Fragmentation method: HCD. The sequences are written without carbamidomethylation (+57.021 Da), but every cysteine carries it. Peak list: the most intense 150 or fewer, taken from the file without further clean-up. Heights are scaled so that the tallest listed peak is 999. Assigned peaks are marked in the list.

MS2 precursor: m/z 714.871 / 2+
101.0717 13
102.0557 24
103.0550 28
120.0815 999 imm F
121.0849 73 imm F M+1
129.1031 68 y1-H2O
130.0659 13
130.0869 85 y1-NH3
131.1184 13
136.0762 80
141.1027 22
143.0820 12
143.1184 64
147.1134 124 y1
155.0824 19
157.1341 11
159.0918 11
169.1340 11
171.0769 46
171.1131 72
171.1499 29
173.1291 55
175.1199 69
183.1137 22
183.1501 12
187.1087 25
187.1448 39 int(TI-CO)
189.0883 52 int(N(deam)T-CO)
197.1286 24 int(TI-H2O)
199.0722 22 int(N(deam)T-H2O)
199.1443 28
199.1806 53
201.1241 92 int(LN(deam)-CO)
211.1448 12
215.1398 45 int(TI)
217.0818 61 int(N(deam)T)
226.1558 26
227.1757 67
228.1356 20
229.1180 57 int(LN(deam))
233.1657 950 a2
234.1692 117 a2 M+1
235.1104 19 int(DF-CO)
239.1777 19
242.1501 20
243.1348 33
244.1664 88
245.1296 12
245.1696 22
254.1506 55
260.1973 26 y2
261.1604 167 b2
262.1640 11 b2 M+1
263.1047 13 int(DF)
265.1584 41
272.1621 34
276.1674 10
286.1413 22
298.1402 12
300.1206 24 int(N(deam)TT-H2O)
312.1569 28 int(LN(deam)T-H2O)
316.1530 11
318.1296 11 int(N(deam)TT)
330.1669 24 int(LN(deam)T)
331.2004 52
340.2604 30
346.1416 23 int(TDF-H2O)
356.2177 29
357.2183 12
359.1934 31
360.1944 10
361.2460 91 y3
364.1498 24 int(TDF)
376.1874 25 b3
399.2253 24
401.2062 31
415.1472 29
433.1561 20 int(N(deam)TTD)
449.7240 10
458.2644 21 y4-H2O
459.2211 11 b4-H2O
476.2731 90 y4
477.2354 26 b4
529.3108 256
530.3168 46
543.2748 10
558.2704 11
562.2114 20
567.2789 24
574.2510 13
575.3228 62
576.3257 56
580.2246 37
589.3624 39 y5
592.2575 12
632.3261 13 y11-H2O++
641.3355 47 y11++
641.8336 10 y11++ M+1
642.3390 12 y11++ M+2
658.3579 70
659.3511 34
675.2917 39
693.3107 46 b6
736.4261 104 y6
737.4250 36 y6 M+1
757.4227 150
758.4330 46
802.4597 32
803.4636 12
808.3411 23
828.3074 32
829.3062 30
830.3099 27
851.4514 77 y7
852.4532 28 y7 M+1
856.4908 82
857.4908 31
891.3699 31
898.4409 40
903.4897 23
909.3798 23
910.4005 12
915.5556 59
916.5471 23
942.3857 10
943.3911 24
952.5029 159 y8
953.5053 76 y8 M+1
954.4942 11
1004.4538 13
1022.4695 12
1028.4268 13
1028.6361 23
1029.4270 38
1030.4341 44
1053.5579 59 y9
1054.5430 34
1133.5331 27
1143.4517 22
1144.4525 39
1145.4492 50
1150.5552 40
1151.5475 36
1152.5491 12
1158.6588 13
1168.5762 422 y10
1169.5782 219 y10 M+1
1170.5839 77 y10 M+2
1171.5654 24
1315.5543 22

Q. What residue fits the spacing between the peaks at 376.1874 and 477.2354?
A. The separation is 101.0480, consistent with threonine (T) at residue mass 101.0477.

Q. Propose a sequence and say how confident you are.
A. {"FLN(deam)TTDFLDTIK": "99%"}

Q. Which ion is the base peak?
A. The ion observed at m/z 120.0815 is imm F. It represents the immonium ion of phenylalanine.

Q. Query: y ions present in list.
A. y1, y2, y3, y4, y5, y6, y7, y8, y9, y10 and y11.

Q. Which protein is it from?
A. Isocitrate dehydrogenase [NADP], mitochondrial (IDH2, P48735), residues 431 to 442.